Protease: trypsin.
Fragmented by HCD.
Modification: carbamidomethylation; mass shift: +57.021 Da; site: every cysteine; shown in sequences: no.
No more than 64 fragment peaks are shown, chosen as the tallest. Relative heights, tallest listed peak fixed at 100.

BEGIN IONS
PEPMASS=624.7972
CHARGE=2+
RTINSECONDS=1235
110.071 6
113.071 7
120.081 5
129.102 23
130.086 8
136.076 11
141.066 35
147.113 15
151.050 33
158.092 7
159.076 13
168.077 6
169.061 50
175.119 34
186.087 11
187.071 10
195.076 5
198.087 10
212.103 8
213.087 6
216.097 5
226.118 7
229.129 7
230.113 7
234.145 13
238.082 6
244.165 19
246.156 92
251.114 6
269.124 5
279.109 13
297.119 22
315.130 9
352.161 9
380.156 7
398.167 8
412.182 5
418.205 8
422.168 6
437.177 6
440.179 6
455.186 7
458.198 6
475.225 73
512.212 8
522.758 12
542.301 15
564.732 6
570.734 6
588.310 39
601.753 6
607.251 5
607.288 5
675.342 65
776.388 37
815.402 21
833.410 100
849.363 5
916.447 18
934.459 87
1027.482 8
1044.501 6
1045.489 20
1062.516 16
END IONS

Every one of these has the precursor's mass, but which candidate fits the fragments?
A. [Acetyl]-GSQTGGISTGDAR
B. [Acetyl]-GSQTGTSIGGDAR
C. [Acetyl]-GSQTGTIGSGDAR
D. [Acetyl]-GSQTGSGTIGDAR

Choose B, [Acetyl]-GSQTGTSIGGDAR.

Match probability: 99%
Peak annotations: y_1-NH3 158.092, a_2 159.076, b_2-H2O 169.061, y_1 175.119, b_2 187.071, int(SQ-H2O) 198.087, int(QT-H2O) 212.103, int(SQ) 216.097, y_2-NH3 229.129, int(QT) 230.113, y_2 246.156, b_3-H2O 297.119, b_3 315.130, b_4-H2O 398.167, y_4 418.205, b_5-H2O 455.186, y_5-NH3 458.198, y_5 475.225, y_11-H2O 2+ 522.758, y_6 588.310, y_7 675.342, y_8 776.388, y_9-H2O 815.402, y_9 833.410, y_10-H2O 916.447, y_10 934.459, y_11-H2O 1044.501, y_11-NH3 1045.489, y_11 1062.516